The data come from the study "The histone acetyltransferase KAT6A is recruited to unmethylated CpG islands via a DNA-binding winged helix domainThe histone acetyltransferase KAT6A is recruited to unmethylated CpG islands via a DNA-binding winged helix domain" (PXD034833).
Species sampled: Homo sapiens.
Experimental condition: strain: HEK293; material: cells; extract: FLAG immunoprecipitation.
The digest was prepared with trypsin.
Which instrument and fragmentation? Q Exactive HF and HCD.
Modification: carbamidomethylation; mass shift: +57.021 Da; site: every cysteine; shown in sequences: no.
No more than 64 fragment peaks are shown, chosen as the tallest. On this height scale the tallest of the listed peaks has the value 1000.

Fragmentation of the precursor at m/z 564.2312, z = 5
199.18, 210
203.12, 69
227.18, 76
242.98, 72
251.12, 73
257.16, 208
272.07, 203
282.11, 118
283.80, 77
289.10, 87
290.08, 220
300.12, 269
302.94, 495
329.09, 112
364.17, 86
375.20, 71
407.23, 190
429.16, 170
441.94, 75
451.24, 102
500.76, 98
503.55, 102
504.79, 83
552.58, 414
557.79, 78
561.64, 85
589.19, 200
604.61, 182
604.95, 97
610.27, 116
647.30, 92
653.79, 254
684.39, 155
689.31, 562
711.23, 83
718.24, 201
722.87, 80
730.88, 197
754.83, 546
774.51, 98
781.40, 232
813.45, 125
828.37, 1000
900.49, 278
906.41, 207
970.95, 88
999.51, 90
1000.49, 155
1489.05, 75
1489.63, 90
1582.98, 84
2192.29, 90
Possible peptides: {"ECPSDECGAGVFMASHFDRHYCGK": "90%"}
Calculated monoisotopic mass: 2816.1200 Da
Precursor mass error: -0.1 ppm
Backbone bonds with an ion: 11 of 23
Protein: Ubiquitin-ribosomal protein eS31 fusion protein (RPS27A, P62979)
Species: Homo sapiens
Precursor neutral mass: 2816.120 Da
Order not fixed by the main ion series: E1-C2, P3-D5, G8-A9, G10-V11, H16-Y21, C22-K24
Peaks accounted for: 272.07: b2-H2O, 282.11: internal PSD-H2O, 289.10: internal CGA, 290.08: b2, 300.12: internal PSD, 364.17: y3, 429.16: internal PSDE, 503.55: y12 3+, 552.58: y13 3+, 589.19: b5, 604.61: y15 3+, 610.27: y9 2+, 647.30: y17 3+, 653.79: y10 2+, 689.31: y11 2+, 718.24: b6, 754.83: y12 2+, 828.37: y13 2+, 906.41: y15 2+